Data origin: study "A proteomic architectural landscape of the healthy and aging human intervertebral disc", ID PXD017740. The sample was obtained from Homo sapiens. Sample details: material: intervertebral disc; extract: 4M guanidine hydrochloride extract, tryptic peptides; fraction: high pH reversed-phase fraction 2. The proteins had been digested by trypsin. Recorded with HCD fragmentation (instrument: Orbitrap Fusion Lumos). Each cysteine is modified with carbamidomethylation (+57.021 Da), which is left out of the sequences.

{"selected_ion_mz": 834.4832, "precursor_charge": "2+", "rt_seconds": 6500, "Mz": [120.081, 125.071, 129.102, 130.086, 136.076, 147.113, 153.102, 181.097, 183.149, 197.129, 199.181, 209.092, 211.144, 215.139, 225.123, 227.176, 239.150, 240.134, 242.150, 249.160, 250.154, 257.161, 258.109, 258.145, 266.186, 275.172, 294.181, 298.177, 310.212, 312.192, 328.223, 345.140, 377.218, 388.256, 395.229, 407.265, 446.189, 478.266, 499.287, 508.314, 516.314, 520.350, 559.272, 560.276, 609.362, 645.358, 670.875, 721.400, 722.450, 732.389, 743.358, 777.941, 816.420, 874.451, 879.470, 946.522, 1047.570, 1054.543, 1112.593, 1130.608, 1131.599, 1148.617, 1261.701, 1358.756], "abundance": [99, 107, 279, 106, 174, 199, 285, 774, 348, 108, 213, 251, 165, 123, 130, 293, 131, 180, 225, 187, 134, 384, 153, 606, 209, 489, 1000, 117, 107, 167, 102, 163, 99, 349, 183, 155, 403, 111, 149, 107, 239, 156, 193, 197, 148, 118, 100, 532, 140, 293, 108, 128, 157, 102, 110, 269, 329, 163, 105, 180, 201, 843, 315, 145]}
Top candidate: LLT[Dehydrated]PITTLTSEQIQK
Posterior probability: 0.50
Other contenders: LLTPIT[Dehydrated]TLTSEQIQK (prob. 0.15); anything else (prob. 0.35)
The fragments leave the site open.
Precursor neutral mass: 1666.952 Da
Peak labels (first sequence): 129.102 = y1-H2O, 130.086 = y1-NH3, 147.113 = y1, 153.102 = int(T[Dehydrated]P-CO), 181.097 = int(T[Dehydrated]P), 183.149 = int(PI-CO), 197.129 = int(LT[Dehydrated]), 199.181 = a2, 211.144 = int(PI), 215.139 = int(IT), 227.176 = b2, 242.150 = int(QI), 257.161 = y2-H2O, 258.109 = int(EQ), 258.145 = y2-NH3, 275.172 = y2, 294.181 = int(LT[Dehydrated]P), 310.212 = b3, 312.192 = int(PIT), 345.140 = int(SEQ), 388.256 = y3, 395.229 = int(T[Dehydrated]PIT), 407.265 = b4, 446.189 = int(TSEQ), 499.287 = y4-NH3, 516.314 = y4, 520.350 = b5, 645.358 = y5, 670.875 = y12-H2O(2+), 721.400 = y13(2+), 722.450 = b7, 732.389 = y6, 777.941 = y14(2+), 946.522 = y8, 1047.570 = y9, 1130.608 = y10-H2O, 1131.599 = y10-NH3, 1148.617 = y10, 1261.701 = y11, 1358.756 = y12